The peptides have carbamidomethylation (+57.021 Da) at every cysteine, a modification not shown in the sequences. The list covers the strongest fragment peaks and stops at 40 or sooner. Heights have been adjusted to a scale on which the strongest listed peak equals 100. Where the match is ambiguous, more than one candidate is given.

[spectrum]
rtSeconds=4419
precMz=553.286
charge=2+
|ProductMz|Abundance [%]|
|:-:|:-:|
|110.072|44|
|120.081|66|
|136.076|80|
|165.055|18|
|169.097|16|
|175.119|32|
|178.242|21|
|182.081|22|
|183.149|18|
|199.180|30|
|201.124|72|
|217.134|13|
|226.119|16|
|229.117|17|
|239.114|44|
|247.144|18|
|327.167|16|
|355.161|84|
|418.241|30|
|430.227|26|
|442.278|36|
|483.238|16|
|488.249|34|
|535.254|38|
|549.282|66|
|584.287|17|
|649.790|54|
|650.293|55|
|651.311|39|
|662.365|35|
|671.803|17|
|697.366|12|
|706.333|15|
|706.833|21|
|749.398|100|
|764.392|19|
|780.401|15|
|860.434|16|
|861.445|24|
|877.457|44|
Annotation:
175.119: y1 +R
418.241: y4 +ATA
549.282: y5 +M
662.365: y6 +L
749.398: y7 +S
877.457: y8 +Q
229.117: b2 +DL
430.227: y8-H2O^2
201.124: a2
First choice: DLQSLMATAR
Assignment confidence: 0.99
PTMs: none
Formula: C45H80N14O16S
Intensity explained: 31%
Bonds covered: 6 of 9
Observed mass: 1104.557 Da
Another precursor seems to contribute: LHFDALTPIYPSER (3+), giving y4 488.249, b5 584.287, y5 651.311, b6 697.366, y6 764.392, y7 861.445

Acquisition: The sample under study is from Moorella thermoacetica ATCC 39073. Proteins extracted with 1% SDS and 8 M urea, sonicated, trypsin digested, C18 spin column cleanup; EASY-nano-LC 1200 coupled to Orbitrap Fusion Lumos, DDA, label-free. Experimental condition: strain: ATCC 39073. Protease: trypsin. Instrument = Orbitrap Fusion Lumos; fragmentation = HCD.